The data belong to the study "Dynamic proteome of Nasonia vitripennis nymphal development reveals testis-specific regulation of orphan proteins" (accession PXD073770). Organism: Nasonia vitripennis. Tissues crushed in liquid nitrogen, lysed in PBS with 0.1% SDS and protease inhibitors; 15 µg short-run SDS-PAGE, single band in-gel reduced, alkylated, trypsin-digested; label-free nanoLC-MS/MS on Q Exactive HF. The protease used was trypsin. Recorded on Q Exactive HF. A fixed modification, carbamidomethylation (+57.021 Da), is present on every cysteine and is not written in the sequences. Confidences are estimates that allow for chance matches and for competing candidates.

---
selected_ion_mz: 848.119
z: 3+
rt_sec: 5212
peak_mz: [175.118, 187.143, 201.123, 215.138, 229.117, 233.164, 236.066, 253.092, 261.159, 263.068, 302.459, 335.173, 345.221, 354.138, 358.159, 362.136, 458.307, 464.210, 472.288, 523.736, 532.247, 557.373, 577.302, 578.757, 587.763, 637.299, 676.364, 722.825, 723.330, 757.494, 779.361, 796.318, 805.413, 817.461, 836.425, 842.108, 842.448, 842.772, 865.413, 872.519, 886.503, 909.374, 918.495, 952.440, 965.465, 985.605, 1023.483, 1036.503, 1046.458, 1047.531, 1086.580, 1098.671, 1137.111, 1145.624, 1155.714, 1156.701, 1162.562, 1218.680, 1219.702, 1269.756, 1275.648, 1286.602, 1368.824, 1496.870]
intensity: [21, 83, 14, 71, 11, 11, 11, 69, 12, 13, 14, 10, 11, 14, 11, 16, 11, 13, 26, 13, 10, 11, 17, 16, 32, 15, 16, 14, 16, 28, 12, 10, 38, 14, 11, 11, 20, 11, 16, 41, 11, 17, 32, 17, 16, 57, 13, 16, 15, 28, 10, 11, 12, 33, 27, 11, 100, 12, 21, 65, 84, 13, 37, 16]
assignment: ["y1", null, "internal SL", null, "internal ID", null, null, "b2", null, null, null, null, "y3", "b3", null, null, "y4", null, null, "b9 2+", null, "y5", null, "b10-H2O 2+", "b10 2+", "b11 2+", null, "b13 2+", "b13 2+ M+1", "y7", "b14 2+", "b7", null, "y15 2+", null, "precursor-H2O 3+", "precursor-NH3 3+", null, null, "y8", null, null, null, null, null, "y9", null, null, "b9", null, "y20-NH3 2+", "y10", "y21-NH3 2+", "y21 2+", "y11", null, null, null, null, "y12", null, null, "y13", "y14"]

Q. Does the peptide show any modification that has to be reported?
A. No modification to report.

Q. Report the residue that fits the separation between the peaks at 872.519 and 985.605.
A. With a residue mass of 113.084, leucine or isoleucine (L/I) matches the gap of 113.086.

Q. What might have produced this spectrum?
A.
* DHTQQDALHQVNGLIDSLVIGLR, 0.99